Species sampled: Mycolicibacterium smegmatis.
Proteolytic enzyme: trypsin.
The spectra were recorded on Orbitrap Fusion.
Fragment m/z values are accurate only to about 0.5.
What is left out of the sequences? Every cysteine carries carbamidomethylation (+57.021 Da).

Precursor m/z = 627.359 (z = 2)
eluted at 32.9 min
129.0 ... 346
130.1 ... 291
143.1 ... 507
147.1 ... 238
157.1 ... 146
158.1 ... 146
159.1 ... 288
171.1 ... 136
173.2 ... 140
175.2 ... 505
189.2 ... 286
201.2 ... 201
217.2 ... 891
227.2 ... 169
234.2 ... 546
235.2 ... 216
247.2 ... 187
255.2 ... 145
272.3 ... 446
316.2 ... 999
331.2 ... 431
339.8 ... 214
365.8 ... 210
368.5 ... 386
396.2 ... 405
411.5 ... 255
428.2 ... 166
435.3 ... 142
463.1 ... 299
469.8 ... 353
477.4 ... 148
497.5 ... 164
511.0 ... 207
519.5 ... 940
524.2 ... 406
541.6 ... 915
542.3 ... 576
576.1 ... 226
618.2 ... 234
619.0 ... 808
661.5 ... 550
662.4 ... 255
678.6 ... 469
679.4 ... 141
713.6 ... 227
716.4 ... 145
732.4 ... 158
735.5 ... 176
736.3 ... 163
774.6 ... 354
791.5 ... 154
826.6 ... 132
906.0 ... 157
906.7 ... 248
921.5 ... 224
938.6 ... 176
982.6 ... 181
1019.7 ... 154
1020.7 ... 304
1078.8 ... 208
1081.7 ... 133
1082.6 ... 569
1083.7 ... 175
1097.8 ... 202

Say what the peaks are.
y1 +R = 175.2, y2 +P = 272.3, y3 +R = 428.2, y4 +L = 541.6, y5 +H = 678.6, y5²⁺ = 339.8, y6 +I = 791.5, y6²⁺ = 396.2, y7 +F = 938.6, y7²⁺ = 469.8, y8²⁺ +V = 519.5, b2 +SE = 217.2, b3 +V = 316.2, b4 +F = 463.1, b7 +IHL = 826.6, b8 +R = 982.6, y1-H2O = 157.1, y8-H2O = 1019.7, a2 = 189.2, a4 = 435.3, y5 iso1 = 679.4

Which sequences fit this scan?
SEVFIHLRPR
Confidence: high

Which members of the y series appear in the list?
y1, y2, y3, y4, y5, y6, y7 and y8.

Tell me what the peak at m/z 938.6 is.
At m/z 938.6: y7, corresponding to the last 7 residues (FIHLRPR), charge 1+.

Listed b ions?
b2, b3, b4, b7 and b8.